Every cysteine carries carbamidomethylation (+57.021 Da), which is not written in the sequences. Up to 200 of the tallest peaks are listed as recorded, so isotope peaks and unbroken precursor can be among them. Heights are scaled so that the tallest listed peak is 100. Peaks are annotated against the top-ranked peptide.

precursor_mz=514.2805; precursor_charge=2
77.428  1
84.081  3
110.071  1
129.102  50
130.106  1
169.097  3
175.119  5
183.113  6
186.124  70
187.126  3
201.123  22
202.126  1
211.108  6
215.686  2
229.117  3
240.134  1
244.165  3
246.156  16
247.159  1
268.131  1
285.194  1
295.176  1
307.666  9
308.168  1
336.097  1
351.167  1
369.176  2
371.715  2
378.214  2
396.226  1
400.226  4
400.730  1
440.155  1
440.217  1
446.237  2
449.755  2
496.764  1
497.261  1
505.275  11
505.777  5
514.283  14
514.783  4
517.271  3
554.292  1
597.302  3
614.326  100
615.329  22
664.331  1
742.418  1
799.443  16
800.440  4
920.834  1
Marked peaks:
175.119 → y1 +R
246.156 → y2 +A
446.237 → y4 +AE
517.271 → y5 +A
614.326 → y6 +P
307.666 → y6(2+)
742.418 → y7 +K
371.715 → y7(2+)
799.443 → y8 +G
400.226 → y8(2+)
449.755 → y9(2+) +V
229.117 → b2 +EV
597.302 → y6-NH3
211.108 → b2-H2O
268.131 → b3-H2O
396.226 → b4-H2O
201.123 → a2
505.275 → parent-H2O(2+)
514.283 → parent(2+)
169.097 → int(PA)
186.124 → int(GK)
240.134 → int(PAA)
285.194 → int(VGK)
369.176 → int(PAAE)
440.217 → int(PAAEA)
84.081 → imm(K-NH3)
187.126 → int(GK) isotope
202.126 → a2 isotope
247.159 → y2 isotope
308.168 → y6(2+) isotope
400.730 → y8(2+) isotope
505.777 → parent-H2O(2+) isotope
514.783 → parent(2+) isotope
615.329 → y6 isotope
800.440 → y8 isotope
Best hit: EVGKPAAEAR, very strong, 99%
Modifications: none; Chemical formula: C43H74N14O15; Precursor mass error: +0.6 ppm; Bond coverage: 8 of 9; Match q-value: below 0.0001; Taxon: Frankia alni; Neutral mass: 1026.546 Da; Stretches of unproven order: A7-E8

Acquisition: Biological source: Frankia alni ACN14a. Sample details: strain: ACN14a. Protein digestion was performed with trypsin. What were the spectra measured on? Q Exactive.